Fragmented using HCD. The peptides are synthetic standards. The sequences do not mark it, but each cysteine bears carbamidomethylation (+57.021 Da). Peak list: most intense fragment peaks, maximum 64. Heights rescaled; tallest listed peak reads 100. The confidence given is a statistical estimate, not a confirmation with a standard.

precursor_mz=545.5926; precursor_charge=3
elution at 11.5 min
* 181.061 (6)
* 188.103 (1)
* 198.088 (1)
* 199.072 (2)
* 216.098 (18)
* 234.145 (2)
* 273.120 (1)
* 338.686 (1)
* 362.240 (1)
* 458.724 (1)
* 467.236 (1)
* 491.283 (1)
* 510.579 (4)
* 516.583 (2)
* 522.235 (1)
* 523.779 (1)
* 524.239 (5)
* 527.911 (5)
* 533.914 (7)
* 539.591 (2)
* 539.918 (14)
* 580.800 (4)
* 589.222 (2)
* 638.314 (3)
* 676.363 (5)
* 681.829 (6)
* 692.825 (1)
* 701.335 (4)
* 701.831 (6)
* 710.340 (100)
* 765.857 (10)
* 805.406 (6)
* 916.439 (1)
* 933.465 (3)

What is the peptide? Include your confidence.
SQGSDNLQEGQEKSK
Posterior probability: 0.99

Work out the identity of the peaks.
234.145 y2, 362.240 y3, 491.283 y4, 676.363 y6, 338.686 y6^2+, 805.406 y7, 933.465 y8, 467.236 y8^2+, 523.779 y9^2+, 580.800 y10^2+, 638.314 y11^2+, 681.829 y12^2+, 710.340 y13^2+, 516.583 y14^3+, 216.098 b2, 273.120 b3, 589.222 b6, 916.439 y8-NH3, 458.724 y8-NH3^2+, 701.335 y13-H2O^2+, 701.831 y13-NH3^2+, 765.857 y14-NH3^2+, 198.088 b2-H2O, 199.072 b2-NH3, 188.103 a2, 539.591 precursor-H2O^3+, 539.918 precursor-NH3^3+